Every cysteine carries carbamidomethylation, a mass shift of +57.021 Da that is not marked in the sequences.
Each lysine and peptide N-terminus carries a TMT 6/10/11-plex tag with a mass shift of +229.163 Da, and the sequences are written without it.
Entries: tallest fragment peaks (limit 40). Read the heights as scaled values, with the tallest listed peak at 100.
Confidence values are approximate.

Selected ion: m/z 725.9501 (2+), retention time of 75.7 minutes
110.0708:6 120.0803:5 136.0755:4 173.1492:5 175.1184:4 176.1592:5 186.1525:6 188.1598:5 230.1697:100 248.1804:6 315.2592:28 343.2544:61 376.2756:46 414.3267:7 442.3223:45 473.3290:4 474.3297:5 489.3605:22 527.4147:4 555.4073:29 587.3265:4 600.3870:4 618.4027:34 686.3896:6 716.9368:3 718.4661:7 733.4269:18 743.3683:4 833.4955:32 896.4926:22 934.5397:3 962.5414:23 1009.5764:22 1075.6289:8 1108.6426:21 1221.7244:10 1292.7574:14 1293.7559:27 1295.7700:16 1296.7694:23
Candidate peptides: {"LVLYDEIK": "tentative", "LVLYDELK": "tentative"}
Measured neutral mass: 1449.886 Da
What each peak is (best match):
136.0755	imm. Y
230.1697	tag ion
315.2592	a1
343.2544	b1
376.2756	y1
414.3267	a2
442.3223	b2
489.3605	y2
527.4147	a3
555.4073	b3
600.3870	y3-H2O
618.4027	y3
716.9368	precursor-H2O++
718.4661	b4
733.4269	y4
833.4955	b5
896.4926	y5
934.5397	a6
962.5414	b6
1009.5764	y6
1075.6289	b7
1108.6426	y7

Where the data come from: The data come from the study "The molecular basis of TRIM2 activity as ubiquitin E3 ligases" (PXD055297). The study covers Homo sapiens and Mus musculus. Sample details: method: TMT isobaric labelling, high pH reversed-phase fractionation, nanoLC-MS/MS DDA; fraction: fraction 3. For digestion, trypsin was used. Fragmentation: HCD.